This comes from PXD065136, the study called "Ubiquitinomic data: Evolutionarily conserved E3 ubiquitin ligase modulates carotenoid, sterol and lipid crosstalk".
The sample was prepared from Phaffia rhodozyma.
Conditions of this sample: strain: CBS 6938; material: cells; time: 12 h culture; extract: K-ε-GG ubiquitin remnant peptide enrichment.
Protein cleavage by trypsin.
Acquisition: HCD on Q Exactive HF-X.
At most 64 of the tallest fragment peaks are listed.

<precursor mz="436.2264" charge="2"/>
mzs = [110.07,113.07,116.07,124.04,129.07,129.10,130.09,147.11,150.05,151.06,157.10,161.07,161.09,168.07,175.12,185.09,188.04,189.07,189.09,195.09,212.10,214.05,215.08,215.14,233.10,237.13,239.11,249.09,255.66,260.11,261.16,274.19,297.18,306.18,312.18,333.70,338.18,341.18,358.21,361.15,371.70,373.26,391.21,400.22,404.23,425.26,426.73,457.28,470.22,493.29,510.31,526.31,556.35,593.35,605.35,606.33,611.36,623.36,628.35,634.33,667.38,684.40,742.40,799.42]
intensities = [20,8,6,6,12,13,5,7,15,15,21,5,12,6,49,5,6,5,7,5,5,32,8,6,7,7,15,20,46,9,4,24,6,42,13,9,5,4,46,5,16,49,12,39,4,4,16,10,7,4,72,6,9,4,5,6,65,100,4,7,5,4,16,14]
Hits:
* TM[+15.9949]PTLHR (0.95)
Modified residues: oxidation on M2
Formula: C36H62N12O11S
Precursor mass error: +0.1 ppm
Backbone bonds with an ion: 4 of 6
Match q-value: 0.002
Taxon: Phaffia rhodozyma
Order taken from the database: T1-M2, L5-H6
Assignments:
623.36  y5
175.12  y1
110.07  immonium H
249.09  b2
312.18  y5²⁺
526.31  y4
606.33  y5-NH3
185.09  b2-CH4SO
605.35  y5-H2O
425.26  y3
404.23  precursor-CH4SO²⁺